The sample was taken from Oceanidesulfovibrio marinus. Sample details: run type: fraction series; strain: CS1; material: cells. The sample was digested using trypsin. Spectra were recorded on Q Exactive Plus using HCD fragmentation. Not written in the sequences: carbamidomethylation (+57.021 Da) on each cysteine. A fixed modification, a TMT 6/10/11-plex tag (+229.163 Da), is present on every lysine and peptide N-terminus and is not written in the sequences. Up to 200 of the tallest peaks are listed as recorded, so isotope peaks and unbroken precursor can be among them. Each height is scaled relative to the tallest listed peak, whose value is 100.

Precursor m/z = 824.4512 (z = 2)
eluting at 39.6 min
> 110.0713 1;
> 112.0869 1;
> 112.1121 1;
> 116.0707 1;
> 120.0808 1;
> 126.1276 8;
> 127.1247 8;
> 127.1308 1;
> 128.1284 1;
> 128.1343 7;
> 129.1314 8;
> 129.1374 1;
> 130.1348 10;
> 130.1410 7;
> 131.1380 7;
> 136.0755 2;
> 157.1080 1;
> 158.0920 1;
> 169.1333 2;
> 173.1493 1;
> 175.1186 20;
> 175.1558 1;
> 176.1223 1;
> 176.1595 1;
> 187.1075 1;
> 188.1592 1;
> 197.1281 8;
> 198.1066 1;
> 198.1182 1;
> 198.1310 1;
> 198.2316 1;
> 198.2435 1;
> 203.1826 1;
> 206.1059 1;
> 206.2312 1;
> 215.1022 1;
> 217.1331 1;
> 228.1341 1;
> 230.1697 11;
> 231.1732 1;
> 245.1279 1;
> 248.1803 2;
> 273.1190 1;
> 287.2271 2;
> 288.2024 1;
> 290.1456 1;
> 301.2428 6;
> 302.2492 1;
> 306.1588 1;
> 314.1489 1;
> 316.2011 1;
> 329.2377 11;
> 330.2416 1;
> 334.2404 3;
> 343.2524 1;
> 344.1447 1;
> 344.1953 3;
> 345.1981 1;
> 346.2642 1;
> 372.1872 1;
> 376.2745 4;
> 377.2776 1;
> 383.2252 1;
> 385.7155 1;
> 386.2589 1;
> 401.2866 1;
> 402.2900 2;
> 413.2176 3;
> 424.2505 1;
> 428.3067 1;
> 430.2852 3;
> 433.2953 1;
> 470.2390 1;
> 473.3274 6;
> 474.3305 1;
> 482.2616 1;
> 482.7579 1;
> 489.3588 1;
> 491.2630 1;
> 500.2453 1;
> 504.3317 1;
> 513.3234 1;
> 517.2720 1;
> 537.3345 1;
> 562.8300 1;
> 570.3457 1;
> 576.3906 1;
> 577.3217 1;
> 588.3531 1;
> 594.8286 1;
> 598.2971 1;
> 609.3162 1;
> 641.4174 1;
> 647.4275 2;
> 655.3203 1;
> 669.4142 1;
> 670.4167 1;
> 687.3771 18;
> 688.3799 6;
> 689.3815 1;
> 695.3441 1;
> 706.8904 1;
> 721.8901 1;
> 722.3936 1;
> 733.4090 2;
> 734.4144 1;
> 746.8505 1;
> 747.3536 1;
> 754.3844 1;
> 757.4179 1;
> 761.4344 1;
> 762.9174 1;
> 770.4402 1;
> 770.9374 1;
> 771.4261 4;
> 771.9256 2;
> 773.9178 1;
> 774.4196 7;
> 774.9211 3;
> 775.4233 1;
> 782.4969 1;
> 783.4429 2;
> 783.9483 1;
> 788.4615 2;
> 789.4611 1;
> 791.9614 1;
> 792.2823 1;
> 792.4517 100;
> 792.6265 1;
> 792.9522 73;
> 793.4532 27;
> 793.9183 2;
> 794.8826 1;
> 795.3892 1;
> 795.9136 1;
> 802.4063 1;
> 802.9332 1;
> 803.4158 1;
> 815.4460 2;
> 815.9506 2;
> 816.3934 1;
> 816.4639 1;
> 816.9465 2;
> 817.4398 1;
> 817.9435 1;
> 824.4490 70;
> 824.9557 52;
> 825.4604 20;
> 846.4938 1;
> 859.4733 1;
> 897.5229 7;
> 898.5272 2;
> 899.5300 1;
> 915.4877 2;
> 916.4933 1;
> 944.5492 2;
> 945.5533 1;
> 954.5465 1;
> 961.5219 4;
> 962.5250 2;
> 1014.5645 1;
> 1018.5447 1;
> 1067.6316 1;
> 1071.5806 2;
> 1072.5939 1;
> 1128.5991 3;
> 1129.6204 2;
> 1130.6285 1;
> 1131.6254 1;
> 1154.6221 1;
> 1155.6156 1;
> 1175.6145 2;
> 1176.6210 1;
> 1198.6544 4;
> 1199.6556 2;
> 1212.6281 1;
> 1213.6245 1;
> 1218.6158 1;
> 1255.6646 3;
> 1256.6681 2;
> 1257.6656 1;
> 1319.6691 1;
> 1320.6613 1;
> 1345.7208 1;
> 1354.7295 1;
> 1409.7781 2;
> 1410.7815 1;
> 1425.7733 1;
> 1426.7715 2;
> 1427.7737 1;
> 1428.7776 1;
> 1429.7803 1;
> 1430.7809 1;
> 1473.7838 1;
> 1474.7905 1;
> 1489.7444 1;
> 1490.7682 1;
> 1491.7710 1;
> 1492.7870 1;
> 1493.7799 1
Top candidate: VTM(ox)GVLN(deam)GIGAVDR
Chance of being right: 0.99
Modified residues: oxidation on M3 and deamidation on N7; Calculated mass: 1646.8864 Da; Error: +0.8 ppm; Explained intensity: 79%; Backbone bonds with an ion: 11 of 13; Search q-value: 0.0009; Protein's organism: Oceanidesulfovibrio marinus; Neutral mass: 1646.888 Da; Order not fixed by the main ion series: G10-V12
Marked peaks: 112.0869 imm R-NH3, 126.1276 tag reporter, 127.1247 tag reporter, 127.1308 tag reporter, 128.1284 tag reporter, 128.1343 tag reporter, 129.1314 tag reporter, 129.1374 tag reporter, 130.1348 tag reporter, 130.1410 tag reporter, 131.1380 tag reporter, 157.1080 y1-H2O+, 158.0920 y1-NH3+, 175.1186 y1+, 176.1223 y1+ isotope, 228.1341 int(GIG), 230.1697 whole tag, 231.1732 whole tag isotope, 273.1190 y2-NH3+, 290.1456 y2+, 301.2428 a1+, 302.2492 a1+ isotope, 329.2377 b1+, 330.2416 b1+ isotope, 344.1953 y7++, 372.1872 y3-NH3+, 402.2900 a2+, 430.2852 b2+, 500.2453 y5-NH3+, 513.3234 b3-CH4SO+, 517.2720 y5+, 570.3457 b4-CH4SO+, 577.3217 b3+, 669.4142 b5-CH4SO+, 670.4167 b5-CH4SO+ isotope, 687.3771 y7+, 688.3799 y7+ isotope, 689.3815 y7+ 2nd isotope, 733.4090 b5+, 734.4144 b5+ isotope, 782.4969 b6-CH4SO+, 792.4517 p-CH4SO++, 792.9522 p-CH4SO++ isotope, 793.4532 p-CH4SO++ 2nd isotope, 802.4063 y8+, 803.4158 y8+ isotope, 815.4460 p-H2O++, 815.9506 p-H2O++ isotope, 824.4490 p++, 824.9557 p++ isotope, 825.4604 p++ 2nd isotope, 846.4938 b6+, 897.5229 b7-CH4SO+, 898.5272 b7-CH4SO+ isotope, 899.5300 b7-CH4SO+ 2nd isotope, 915.4877 y9+, 916.4933 y9+ isotope, 954.5465 b8-CH4SO+, 961.5219 b7+, 962.5250 b7+ isotope, 1014.5645 y10+, 1018.5447 b8+, 1067.6316 b9-CH4SO+, 1071.5806 y11+, 1154.6221 y12-CH4SO+, 1155.6156 y12-CH4SO+ isotope, 1218.6158 y12+, 1255.6646 y13-CH4SO+, 1256.6681 y13-CH4SO+ isotope, 1257.6656 y13-CH4SO+ 2nd isotope, 1319.6691 y13+, 1320.6613 y13+ isotope, 1409.7781 b13-CH4SO+, 1410.7815 b13-CH4SO+ isotope, 1473.7838 b13+, 1474.7905 b13+ isotope